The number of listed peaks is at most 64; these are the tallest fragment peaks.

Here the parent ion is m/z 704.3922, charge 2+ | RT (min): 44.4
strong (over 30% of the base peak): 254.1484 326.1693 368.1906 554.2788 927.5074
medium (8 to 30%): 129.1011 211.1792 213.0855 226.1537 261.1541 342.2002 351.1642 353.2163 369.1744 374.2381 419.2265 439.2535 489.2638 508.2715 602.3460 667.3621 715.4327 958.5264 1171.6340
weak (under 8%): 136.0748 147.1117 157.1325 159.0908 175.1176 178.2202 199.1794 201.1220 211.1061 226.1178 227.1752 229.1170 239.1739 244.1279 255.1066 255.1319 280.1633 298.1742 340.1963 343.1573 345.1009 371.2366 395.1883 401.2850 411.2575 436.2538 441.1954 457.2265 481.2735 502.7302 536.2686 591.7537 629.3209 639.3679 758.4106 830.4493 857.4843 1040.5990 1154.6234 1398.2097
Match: [Delta:H(2)C(2)]-INNIPDIIDINK (prob. 0.85)
Modifications: an acetaldehyde adduct on the N-terminus; Calculated mass: 1406.7769 Da; Explained intensity: 72%; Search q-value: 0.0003; Source protein: UDP-N-acetylglucosamine 1-carboxyvinyltransferase (murA, A5FNP8); Location: 41-52; Precursor neutral mass: 1406.770 Da
Peak assignments: y1-H2O at 129.1011 | y1 at 147.1117 | II-CO internal at 199.1794 | DI-CO internal at 201.1220 | PD internal at 213.0855 | a2 at 226.1537 | II internal at 227.1752 | DI internal at 229.1170 | y2-NH3 at 244.1279 | b2 at 254.1484 | y2 at 261.1541 | IPD internal at 326.1693 | a3 at 340.1963 | DII internal at 342.2002 | DIN internal at 343.1573 | b3-NH3 at 351.1642 | b3 at 368.1906 | y3 at 374.2381 | IPDI internal at 439.2535 | DIID internal at 457.2265 | b4 at 481.2735 | y4 at 489.2638 | PDIID internal at 554.2788 | y5 at 602.3460 | PDIIDI internal at 667.3621 | y6 at 715.4327 | y7 at 830.4493 | y8 at 927.5074 | y9 at 1040.5990 | y10 at 1154.6234

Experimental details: Sample organism: Flavobacterium johnsoniae UW101. The sample: strain: UW101; material: soluble fraction; extract: SDS-PAGE gel bands, trypsin digest. Digestion of the proteins employed trypsin. Acquisition was done on Orbitrap Fusion Lumos.